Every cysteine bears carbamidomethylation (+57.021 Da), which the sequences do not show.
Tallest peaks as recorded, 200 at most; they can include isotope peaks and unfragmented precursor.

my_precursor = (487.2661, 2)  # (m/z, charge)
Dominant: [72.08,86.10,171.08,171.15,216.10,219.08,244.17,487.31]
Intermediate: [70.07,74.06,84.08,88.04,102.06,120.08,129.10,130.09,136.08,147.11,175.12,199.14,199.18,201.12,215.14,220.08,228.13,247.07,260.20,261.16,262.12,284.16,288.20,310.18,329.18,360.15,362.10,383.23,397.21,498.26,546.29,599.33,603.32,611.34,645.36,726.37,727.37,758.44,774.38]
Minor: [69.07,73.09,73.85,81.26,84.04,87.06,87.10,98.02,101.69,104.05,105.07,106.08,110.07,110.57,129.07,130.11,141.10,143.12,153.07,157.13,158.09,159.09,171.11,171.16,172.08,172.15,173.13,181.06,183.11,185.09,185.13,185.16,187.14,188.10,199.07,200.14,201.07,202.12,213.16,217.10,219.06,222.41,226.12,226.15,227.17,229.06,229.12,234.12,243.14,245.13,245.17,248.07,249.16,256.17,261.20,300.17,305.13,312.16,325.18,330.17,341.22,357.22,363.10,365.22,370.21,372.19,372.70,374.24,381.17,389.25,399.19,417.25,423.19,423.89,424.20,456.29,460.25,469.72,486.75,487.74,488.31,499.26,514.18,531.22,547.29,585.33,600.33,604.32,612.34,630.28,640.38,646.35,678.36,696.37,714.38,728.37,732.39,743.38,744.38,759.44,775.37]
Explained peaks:
- y1 +R, 175.12
- y2 +I, 288.20
- y3 +E, 417.25
- y4 +E, 546.29
- y5 +V, 645.36
- y6 +L, 758.44
- b2 +TN, 216.10
- b3 +L, 329.18
- y1-NH3, 158.09
- b2-NH3, 199.07
- b3-NH3, 312.16
- a1, 74.06
- a2, 188.10
- imm(V), 72.08
- imm(E-H2O), 84.04
- imm(L/I), 86.10
- imm(N), 87.06
- imm(E), 102.06
- imm(V) iso1, 73.09
- imm(L/I) iso1, 87.10
- y4 iso1, 547.29
Leading candidate: TNLVEEIR (high, 90%)
Modifications: none; Calculated mass: 972.5240 Da; Error: -6.5 ppm; Explained intensity: 25%; Bond coverage: 6 of 7; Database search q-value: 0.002; Protein: histidine--tRNA ligase (PSYICH_LOCUS8868, A0A9P0CZA0); Residues: 522-529; Order not fixed by the main ion series: T1-N2

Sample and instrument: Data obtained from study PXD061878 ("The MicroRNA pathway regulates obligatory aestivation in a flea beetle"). Sample source (organism): Psylliodes chrysocephalus. The sample: material: whole body, adult females (pool of 4). Digestion of the proteins employed trypsin. The spectra come from Q Exactive, and fragmentation was by HCD.